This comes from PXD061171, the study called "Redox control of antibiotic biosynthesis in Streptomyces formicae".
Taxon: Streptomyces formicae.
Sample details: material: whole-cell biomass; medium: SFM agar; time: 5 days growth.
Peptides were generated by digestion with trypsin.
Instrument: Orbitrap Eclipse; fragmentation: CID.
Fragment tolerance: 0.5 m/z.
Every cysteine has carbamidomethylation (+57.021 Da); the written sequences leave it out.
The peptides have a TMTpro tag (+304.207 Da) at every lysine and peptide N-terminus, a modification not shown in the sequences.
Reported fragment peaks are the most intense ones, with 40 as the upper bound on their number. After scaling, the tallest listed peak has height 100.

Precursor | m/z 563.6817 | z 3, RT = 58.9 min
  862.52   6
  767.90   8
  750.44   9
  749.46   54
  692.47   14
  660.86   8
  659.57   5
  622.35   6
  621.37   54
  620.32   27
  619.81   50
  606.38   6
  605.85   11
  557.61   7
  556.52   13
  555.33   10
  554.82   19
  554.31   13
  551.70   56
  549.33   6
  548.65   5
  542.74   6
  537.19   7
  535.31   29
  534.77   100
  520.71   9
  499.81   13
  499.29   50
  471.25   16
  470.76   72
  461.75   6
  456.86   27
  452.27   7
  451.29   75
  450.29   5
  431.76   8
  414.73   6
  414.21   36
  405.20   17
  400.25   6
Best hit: HLGSQIGAGLK
Estimated confidence: 0.99
Chemical formula: C63[13C]14H131N17[15N]4O20 | Calculated monoisotopic mass: 1688.0230 Da | Explained intensity: 65% | Bond coverage: 5 of 10 | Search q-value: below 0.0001
Peak labels:
  862.52   6 <y6>
  767.90   8 <?>
  750.44   9 <y5 iso1>
  749.46   54 <y5>
  692.47   14 <y4>
  660.86   8 <?>
  659.57   5 <?>
  622.35   6 <y3 iso1>
  621.37   54 <y3>
  620.32   27 <?>
  619.81   50 <b10++>
  606.38   6 <?>
  605.85   11 <?>
  557.61   7 <?>
  556.52   13 <?>
  555.33   10 <?>
  554.82   19 <?>
  554.31   13 <b9-H2O++>
  551.70   56 <?>
  549.33   6 <?>
  548.65   5 <?>
  542.74   6 <?>
  537.19   7 <?>
  535.31   29 <?>
  534.77   100 <b8++>
  520.71   9 <?>
  499.81   13 <?>
  499.29   50 <b7++>
  471.25   16 <?>
  470.76   72 <b6++>
  461.75   6 <b6-H2O++>
  456.86   27 <?>
  452.27   7 <y1 iso1>
  451.29   75 <y1>
  450.29   5 <?>
  431.76   8 <y6++>
  414.73   6 <?>
  414.21   36 <a1 or b5++>
  405.20   17 <b5-H2O++>
  400.25   6 <?>